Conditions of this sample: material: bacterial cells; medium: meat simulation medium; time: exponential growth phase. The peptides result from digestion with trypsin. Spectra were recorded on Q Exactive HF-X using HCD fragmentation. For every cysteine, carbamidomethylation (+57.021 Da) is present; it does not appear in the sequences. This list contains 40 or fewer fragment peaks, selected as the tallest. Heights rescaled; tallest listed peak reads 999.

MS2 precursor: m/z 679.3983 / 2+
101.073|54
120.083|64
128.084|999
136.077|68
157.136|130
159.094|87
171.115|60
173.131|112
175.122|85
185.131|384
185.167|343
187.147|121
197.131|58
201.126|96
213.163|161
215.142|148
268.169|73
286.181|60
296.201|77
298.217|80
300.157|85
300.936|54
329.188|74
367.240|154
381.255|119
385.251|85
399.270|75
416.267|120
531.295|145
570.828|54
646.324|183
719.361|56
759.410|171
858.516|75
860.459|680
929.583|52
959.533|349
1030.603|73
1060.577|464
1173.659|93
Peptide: IAITVTIDDAVAR
Estimated confidence: 99%
PTMs: none
Elemental formula: C59H104N16O20
Bonds covered: 9 of 12
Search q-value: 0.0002
Protein: TerD family protein (RAK27_13135, A0AAW9K4D5)
Location: 106-118
Organism: Carnobacterium maltaromaticum
Precursor neutral mass: 1356.782 Da
Stretches of unproven order: I1-A2, A10-A12
Matched peaks: 157.136 a2; 171.115 internal-AV; 173.131 internal-TV-CO; 175.122 y1; 185.131 b2; 187.147 internal-IT-CO; 197.131 internal-IT-H2O; 201.126 internal-TV; 215.142 internal-IT; 268.169 internal-AIT-H2O; 286.181 internal-AIT; 298.217 b3; 381.255 b4-H2O; 385.251 internal-AITV; 399.270 b4; 416.267 y4; 531.295 y5; 646.324 y6; 759.410 y7; 860.459 y8; 959.533 y9; 1060.577 y10; 1173.659 y11